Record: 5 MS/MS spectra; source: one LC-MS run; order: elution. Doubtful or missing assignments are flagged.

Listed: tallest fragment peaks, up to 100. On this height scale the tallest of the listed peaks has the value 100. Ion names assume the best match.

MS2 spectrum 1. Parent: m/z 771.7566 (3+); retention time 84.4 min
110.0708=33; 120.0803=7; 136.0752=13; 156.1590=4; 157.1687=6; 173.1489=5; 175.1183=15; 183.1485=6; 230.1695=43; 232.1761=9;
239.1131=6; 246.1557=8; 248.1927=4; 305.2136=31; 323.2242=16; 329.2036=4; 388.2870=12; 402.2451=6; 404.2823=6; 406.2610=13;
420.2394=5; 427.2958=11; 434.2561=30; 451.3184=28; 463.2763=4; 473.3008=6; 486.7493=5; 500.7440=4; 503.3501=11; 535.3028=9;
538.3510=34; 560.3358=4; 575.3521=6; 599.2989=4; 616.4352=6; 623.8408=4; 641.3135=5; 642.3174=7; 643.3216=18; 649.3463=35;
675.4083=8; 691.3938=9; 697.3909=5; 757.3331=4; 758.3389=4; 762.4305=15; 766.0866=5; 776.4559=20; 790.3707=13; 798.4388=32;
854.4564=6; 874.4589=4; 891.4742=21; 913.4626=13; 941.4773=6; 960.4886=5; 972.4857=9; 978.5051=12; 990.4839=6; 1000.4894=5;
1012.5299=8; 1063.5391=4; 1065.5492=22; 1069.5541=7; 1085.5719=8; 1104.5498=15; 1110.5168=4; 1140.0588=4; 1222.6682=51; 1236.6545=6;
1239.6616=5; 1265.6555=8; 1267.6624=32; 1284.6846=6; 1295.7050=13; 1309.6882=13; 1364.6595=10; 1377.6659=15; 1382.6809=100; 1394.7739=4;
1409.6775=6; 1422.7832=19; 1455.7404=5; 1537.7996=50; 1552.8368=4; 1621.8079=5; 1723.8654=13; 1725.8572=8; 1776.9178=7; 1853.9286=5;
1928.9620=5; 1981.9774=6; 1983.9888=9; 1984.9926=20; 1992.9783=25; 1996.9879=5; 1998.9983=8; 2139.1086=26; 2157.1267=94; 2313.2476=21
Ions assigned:
- y1 +K(tmtpro), 451.3184
- y2 +S, 538.3510
- y3 +H, 675.4083
- y4 +T, 776.4559
- y5 +D(na), 913.4626
- y6 +V, 1012.5299
- y8 +PL, 1222.6682
- y10 +SL, 1422.7832
- b1 +(tmtpro)-E, 434.2561
- b2 +T, 535.3028
- b3 +N, 649.3463
- b4 +L, 762.4305
- b5 +E, 891.4742
- b6 +S, 978.5051
- b11, 1537.7996
- y3-H2O 2+, 329.2036
- b6-H2O, 960.4886
- b9-NH3, 1284.6846
- b12-NH3, 1621.8079
- a1, 406.2610
- precursor, 2313.2476
- H immonium, 110.0708
- cleaved tag, 305.2136
Candidate: (tmtpro)-ETNLESLPLVDTHSK(tmtpro), carrying a sodium ion in place of a proton (+21.982 Da) at an undetermined site
Posterior probability: 90%
Other candidates: none close

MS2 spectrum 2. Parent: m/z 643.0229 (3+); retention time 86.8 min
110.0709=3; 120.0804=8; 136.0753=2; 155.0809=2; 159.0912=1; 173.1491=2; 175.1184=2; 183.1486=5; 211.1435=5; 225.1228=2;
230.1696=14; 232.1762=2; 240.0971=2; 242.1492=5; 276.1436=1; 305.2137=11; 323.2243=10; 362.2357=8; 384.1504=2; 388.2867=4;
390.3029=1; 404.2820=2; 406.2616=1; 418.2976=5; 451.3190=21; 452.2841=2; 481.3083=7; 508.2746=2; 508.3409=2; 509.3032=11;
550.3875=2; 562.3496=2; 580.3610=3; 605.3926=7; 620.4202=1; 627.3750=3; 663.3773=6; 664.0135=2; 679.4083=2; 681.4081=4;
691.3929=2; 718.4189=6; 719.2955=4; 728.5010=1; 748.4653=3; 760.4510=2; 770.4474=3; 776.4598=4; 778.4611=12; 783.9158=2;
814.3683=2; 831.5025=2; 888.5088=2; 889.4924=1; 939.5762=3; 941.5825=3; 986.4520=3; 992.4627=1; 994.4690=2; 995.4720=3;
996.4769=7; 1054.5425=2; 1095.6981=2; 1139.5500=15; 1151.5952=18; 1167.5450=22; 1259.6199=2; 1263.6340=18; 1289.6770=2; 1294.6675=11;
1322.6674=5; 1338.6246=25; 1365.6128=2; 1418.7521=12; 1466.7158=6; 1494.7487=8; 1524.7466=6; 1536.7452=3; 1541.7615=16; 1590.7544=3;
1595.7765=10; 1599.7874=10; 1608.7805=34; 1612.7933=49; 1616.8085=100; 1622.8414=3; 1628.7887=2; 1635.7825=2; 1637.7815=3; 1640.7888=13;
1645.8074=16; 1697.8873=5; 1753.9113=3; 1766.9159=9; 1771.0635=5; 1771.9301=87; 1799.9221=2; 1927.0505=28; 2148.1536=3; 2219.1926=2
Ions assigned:
- y1 +K(tmtpro), 451.3190
- y2 +G, 508.3409
- y3 +P, 605.3926
- y8, 1054.5425
- y9 +P, 1151.5952
- y12 +PGL, 1418.7521
- b1 +(tmtpro)-G, 362.2357
- b2 +F, 509.3032
- b4 +PG, 663.3773
- b5 +L, 776.4598
- b11, 1322.6674
- a2, 481.3083
- a5, 748.4653
- a11, 1294.6675
- precursor, 1927.0505
- F immonium, 120.0804
- cleaved tag, 305.2137
Candidate: (tmtpro)-GFPGLPGPSGEPGK(tmtpro), carrying a sodium ion in place of a proton (+21.982 Da) at an undetermined site
Posterior probability: 40%
Other candidates: none close

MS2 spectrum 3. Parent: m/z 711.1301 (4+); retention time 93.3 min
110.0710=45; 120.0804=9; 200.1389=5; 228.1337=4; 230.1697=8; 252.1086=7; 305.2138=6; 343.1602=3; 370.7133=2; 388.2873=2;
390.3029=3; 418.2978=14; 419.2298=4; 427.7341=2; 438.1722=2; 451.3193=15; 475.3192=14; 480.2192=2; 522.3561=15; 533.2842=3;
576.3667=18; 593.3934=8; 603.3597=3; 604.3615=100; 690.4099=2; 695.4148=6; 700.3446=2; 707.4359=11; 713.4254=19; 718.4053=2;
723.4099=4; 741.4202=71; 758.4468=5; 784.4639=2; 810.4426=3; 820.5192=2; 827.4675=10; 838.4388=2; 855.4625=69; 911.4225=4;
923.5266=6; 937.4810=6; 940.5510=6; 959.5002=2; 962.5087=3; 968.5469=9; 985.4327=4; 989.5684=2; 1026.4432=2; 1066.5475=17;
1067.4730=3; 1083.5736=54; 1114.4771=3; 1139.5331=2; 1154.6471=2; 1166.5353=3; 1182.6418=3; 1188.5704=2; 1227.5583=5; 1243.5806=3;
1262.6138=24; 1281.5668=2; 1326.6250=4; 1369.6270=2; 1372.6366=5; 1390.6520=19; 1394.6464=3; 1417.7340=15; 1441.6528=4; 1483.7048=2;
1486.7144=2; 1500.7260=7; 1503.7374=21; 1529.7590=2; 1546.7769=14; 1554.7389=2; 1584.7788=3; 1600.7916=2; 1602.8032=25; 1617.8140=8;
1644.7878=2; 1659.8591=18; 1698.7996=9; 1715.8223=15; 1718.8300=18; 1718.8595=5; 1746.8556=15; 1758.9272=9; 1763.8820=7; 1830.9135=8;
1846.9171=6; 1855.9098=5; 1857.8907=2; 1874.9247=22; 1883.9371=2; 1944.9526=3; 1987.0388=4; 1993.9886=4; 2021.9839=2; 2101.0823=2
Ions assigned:
- y1 +K(tmtpro), 451.3193
- y2 +A, 522.3561
- y3 +A, 593.3934
- y4 +N, 707.4359
- y5 +I, 820.5192
- y10, 1417.7340
- y11 +E, 1546.7769
- y12 +L, 1659.8591
- y13 +V, 1758.9272
- y14 2+ +D, 937.4810
- y15 +I, 1987.0388
- y16 +N, 2101.0823
- b1 +(tmtpro)-L, 418.2978
- b2 +G, 475.3192
- b3 +E, 604.3615
- b4 +H, 741.4202
- b5 +N, 855.4625
- b6 +I, 968.5469
- b7 +D, 1083.5736
- b8 +V, 1182.6418
- b13, 1746.8556
- b14 +Q, 1874.9247
- b15 +F, 2021.9839
- y4-NH3, 690.4099
- y11-NH3, 1529.7590
- b4-H2O, 723.4099
- b5-NH3, 838.4388
- b5-H2O 2+, 419.2298
- b7-NH3, 1066.5475
- b7-H2O 2+, 533.2842
- b14-NH3, 1857.8907
- a1, 390.3029
- a3, 576.3667
- a4, 713.4254
- a5, 827.4675
- a6, 940.5510
- a8, 1154.6471
- a13, 1718.8595
- a14, 1846.9171
- a15, 1993.9886
- int. NI-CO, 200.1389
- int. NI, 228.1337
- int. HN, 252.1086
- int. NID, 343.1602
- int. GEHN, 438.1722
- int. HNID, 480.2192
- H immonium, 110.0710
- F immonium, 120.0804
- cleaved tag, 305.2138
Candidate: (tmtpro)-LGEHNIDVLEGNEQFINAAK(tmtpro) with a sodium ion in place of a proton (+21.982 Da) (unlocalised)
Posterior probability: 90%
Other candidates: none close

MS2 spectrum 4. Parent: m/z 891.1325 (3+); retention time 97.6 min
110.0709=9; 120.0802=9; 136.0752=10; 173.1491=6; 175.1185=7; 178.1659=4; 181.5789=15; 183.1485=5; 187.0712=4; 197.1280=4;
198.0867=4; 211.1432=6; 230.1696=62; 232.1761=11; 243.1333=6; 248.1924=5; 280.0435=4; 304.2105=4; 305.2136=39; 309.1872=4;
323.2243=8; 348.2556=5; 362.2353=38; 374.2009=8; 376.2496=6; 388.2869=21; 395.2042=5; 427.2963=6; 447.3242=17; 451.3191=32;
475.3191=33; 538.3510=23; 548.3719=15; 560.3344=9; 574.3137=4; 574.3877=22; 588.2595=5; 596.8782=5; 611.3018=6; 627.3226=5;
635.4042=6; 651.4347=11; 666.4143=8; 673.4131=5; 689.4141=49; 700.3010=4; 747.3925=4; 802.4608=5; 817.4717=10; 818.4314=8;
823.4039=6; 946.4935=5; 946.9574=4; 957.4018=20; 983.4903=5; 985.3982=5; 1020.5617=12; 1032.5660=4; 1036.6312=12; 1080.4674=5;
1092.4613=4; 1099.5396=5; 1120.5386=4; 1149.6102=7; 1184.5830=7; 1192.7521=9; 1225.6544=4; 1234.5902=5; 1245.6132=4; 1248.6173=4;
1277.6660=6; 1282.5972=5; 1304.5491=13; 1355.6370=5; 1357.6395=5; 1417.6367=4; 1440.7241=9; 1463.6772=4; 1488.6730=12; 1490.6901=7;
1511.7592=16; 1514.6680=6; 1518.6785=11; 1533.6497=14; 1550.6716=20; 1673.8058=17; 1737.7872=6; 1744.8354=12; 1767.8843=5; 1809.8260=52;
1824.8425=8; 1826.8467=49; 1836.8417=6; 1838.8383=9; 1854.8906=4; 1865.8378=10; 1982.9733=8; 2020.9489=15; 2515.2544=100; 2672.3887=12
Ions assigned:
- y1 +K(tmtpro), 451.3191
- y2 +S, 538.3510
- y3 +I, 651.4347
- y4 +E(na), 802.4608
- y6 +AF, 1020.5617
- y7 +E, 1149.6102
- y8 +Q, 1277.6660
- y9 +Y, 1440.7241
- y10 +A, 1511.7592
- y12 +QQ, 1767.8843
- y14 +QS, 1982.9733
- b1 +(tmtpro)-G, 362.2353
- b2 +I, 475.3191
- b3 +V, 574.3877
- b4 +D, 689.4141
- b5 +Q, 817.4717
- b7 +SQ, 1032.5660
- b15, 2020.9489
- a2, 447.3242
- F immonium, 120.0802
- Y immonium, 136.0752
- cleaved tag, 305.2136
Candidate: (tmtpro)-GIVDQSQQAYQEAFEISK(tmtpro) + a sodium ion in place of a proton (+21.982 Da) (site open)
Posterior probability: 90%
Other candidates: none close

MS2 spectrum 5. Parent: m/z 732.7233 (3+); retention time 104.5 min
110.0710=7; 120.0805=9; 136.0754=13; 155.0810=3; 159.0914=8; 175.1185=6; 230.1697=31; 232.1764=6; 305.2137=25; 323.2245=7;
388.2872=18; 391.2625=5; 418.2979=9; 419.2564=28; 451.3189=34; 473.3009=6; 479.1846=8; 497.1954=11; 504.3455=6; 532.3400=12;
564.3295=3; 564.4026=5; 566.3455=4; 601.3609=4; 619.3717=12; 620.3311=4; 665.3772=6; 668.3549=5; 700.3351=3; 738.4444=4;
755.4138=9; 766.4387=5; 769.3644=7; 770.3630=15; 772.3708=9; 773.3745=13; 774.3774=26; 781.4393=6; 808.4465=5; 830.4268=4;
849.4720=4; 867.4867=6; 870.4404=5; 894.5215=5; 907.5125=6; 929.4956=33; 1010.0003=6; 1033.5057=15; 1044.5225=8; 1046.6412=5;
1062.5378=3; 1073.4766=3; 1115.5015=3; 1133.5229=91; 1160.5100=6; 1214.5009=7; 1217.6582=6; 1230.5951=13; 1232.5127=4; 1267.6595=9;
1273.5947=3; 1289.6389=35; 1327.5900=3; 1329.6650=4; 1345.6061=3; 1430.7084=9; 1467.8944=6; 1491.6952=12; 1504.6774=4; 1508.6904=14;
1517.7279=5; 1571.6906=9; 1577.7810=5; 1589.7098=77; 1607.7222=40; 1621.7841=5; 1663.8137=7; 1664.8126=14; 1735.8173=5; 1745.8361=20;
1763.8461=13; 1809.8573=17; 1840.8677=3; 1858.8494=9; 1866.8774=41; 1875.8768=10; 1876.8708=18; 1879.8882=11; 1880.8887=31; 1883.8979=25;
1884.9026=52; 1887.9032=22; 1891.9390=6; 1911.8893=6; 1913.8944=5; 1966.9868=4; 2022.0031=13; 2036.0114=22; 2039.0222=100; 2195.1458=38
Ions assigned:
- y1 +K(tmtpro), 451.3189
- y2 +D, 566.3455
- y5 +GGQ, 808.4465
- y6 +V, 907.5125
- y7 +D(na), 1044.5225
- y8 +W, 1230.5951
- y9 +V, 1329.6650
- y10 +T, 1430.7084
- y11 +F, 1577.7810
- y12 +S, 1664.8126
- b1 +(tmtpro)-N, 419.2564
- b2 +I, 532.3400
- b3 +S, 619.3717
- b4 +F, 766.4387
- b5 +T, 867.4867
- b8 +VWD(na), 1289.6389
- b13, 1745.8361
- b3-H2O, 601.3609
- b5-H2O, 849.4720
- a1, 391.2625
- a2, 504.3455
- a4, 738.4444
- F immonium, 120.0805
- W immonium, 159.0914
- cleaved tag, 305.2137
Candidate: (tmtpro)-NISFTVWDVGGQDK(tmtpro) plus a sodium ion in place of a proton (+21.982 Da), site not determined
Posterior probability: 90%
Other candidates: none close

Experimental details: Sample from Mus musculus. Digest: trypsin. Spectra were acquired on Orbitrap Fusion Lumos.